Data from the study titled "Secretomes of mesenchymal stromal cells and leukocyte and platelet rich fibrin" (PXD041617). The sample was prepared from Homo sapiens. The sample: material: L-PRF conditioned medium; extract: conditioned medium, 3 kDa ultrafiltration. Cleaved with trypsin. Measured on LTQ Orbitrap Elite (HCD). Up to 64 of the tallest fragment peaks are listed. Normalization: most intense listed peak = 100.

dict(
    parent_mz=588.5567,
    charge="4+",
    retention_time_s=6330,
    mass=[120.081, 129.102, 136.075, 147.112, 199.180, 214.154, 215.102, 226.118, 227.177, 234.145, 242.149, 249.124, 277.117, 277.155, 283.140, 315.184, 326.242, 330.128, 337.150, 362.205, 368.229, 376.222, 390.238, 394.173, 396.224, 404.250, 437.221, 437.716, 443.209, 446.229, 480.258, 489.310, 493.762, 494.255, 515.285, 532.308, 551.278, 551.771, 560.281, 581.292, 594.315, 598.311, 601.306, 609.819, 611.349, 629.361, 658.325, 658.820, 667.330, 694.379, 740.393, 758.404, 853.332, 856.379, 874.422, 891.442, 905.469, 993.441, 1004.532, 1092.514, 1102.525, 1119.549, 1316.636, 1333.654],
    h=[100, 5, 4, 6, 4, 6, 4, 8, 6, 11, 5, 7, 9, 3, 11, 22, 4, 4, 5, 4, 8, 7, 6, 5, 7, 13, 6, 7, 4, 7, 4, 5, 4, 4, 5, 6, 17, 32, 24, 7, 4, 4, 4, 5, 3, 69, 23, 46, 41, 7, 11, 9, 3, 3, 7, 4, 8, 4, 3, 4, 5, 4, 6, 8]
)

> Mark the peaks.
F immonium (120.081), y1-H2O (129.102), y1 (147.112), a2 (214.154), int DV (215.102), int PQ (226.118), y2 (234.145), b2 (242.149), int FE-CO (249.124), int FE (277.117), int PQG (283.140), y6(2+) (315.184), int DVD (330.128), int PQGI (396.224), y4 (404.250), b7-H2O(2+) (437.221), b7-NH3(2+) (437.716), b7(2+) (446.229), b8-H2O(2+) (493.762), b8-NH3(2+) (494.255), y5-NH3 (515.285), y5 (532.308), b9-H2O(2+) (551.278), b9-NH3(2+) (551.771), b9(2+) (560.281), b5-NH3 (598.311), b10-NH3(2+) (601.306), b10(2+) (609.819), y6-H2O (611.349), y6 (629.361), b11-H2O(2+) (658.325), b11-NH3(2+) (658.820), b11(2+) (667.330), y7-H2O (740.393), y7 (758.404), b7-NH3 (874.422), b7 (891.442), y8 (905.469), b8 (1004.532), b9-NH3 (1102.525), b9 (1119.549), b11-NH3 (1316.636), b11 (1333.654)

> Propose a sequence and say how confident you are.
QLVHHFEIDVDIFEPQGISK - almost certain

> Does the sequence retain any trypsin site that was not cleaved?
No.